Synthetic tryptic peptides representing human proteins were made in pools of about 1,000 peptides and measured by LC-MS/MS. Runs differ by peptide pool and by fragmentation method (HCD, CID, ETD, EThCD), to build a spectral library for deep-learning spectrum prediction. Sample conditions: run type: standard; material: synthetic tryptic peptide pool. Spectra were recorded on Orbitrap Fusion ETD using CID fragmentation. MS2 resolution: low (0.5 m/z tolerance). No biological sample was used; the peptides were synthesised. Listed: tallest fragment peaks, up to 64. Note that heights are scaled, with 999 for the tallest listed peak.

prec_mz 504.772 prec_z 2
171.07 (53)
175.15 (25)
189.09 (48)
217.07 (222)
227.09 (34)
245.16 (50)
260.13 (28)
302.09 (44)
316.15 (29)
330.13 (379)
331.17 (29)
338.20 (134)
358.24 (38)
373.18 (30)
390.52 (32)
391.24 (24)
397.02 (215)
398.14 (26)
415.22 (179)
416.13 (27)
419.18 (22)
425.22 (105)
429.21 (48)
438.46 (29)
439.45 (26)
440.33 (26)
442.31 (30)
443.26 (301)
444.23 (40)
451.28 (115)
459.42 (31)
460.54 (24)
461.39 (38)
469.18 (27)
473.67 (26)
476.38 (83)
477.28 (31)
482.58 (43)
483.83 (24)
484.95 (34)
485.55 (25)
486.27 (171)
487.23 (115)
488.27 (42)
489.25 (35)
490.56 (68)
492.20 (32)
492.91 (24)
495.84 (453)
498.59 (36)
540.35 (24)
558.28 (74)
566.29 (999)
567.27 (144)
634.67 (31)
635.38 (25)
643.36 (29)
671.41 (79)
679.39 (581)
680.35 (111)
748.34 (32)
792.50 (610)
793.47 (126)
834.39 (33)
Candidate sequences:
1) TDLIDIYR [secure]
Modifications: none
Elemental formula: C45H73N11O15
Theoretical neutral mass: 1007.5288 Da
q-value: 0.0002
Neutral mass: 1007.529 Da
Order not shown by the fragments: T1-D2
Matched peaks: 566.29 y(4) | 792.50 y(6) | 679.39 y(5) | 495.84 precursor-H2O^2+ | 330.13 b(3) | 443.26 b(4) | 217.07 b(2) | 397.02 y(6)^2+ | 415.22 a(4) | 567.27 y(4) M+1 | 338.20 y(2) | 793.47 y(6) M+1 | 451.28 y(3) | 680.35 y(5) M+1 | 425.22 b(4)-H2O | 671.41 b(6) | 558.28 b(5) | 189.09 a(2) | 302.09 a(3) | 444.23 b(4) M+1 | 834.39 b(7) | 643.36 a(6) | 175.15 y(1) | 540.35 b(5)-H2O